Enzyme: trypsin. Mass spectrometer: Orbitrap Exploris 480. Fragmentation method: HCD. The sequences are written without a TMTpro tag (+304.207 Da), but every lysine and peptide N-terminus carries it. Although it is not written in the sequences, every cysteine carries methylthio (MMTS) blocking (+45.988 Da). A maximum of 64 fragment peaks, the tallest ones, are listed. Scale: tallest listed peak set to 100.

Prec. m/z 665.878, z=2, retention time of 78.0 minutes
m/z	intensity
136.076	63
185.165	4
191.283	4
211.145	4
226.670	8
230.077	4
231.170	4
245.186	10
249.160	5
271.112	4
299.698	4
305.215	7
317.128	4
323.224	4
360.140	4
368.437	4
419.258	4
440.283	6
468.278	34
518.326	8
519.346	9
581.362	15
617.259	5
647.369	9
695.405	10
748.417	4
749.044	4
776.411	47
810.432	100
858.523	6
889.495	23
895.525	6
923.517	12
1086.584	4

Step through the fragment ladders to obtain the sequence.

The precursor ion (m/z 665.878, charge 2+) has a neutral mass of 1329.741 Da.

b-ion series, N-terminus onward, starting at 1.007 (a proton):
b1 468.278: +467.271 = Y with the terminal +304.21
b2 581.362: +113.084 = L/I
b3 695.405: +114.043 = N
b4 810.432: +115.027 = D
b5 923.517: +113.085 = L/I
b6 1086.584: +163.067 = Y
What remains between the final b ion and the whole peptide (MH+, less water)? 226.15 = possibly L/I + L/I

Partial sequence: YLNDLY(226.15 Da). Each L may be isoleucine.

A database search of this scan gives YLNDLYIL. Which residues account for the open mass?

- IL: calculated 226.168, observed 226.15
Its calculated mass is 1329.750 Da, and the precursor gives 1329.741.

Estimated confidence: 0.99
Fragment assignments:
  136.076 immonium Y
  230.077 int(ND)
  245.186 y2
  305.215 tag ion
  440.283 a1
  468.278 b1
  581.362 b2
  695.405 b3
  810.432 b4
  895.525 a5
  923.517 b5
  1086.584 b6